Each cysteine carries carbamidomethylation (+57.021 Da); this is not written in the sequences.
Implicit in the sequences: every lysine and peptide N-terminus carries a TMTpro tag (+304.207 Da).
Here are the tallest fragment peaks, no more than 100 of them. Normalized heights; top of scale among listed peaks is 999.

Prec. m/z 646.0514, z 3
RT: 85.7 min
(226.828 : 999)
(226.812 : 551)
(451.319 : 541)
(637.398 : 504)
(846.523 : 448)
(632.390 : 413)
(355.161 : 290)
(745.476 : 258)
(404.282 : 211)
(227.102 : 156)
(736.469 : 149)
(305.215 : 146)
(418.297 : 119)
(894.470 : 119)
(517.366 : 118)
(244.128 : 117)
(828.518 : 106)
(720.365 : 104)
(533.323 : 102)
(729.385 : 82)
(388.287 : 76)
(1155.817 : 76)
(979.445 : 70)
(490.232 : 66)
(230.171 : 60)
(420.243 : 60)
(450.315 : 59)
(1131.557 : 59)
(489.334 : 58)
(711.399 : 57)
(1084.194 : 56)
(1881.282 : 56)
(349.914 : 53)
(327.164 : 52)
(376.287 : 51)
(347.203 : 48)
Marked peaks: 451.319 -> y1, 637.398 -> y2, 736.469 -> y3, 404.282 -> b1, 517.366 -> b2, 632.390 -> b3, 745.476 -> b4, 846.523 -> b5, 828.518 -> b5-18, 376.287 -> a1, 227.102 -> internal-PE, 355.161 -> internal-PEQ, 305.215 -> tag ion
Candidate: VLDLTPEQVWK
ID confidence: confident
Mass error: -0.1 ppm
Cleavages seen: 8 of 10
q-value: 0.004
Source protein: Activator of Hsp90 ATPase homologue 1/2-like C-terminal domain-containing protein (Bd3671, Q6MH84)
Residues: 14-24
Species: Bdellovibrio bacteriovorus
Residues the ladder does not order: P6-Q8

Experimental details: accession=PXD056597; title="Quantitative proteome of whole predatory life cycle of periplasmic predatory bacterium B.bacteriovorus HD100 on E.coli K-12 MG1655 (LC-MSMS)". The sample derives from Bdellovibrio bacteriovorus HD100. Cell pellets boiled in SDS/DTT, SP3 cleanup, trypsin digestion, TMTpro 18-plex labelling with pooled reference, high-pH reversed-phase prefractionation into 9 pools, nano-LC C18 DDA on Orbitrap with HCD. The sample: strain: HD100 and K-12 MG1655; material: cell pellet; genotype: wild type; medium: Ca/HEPES buffer. The digesting enzyme was trypsin. The peptides were measured on Orbitrap Fusion Lumos.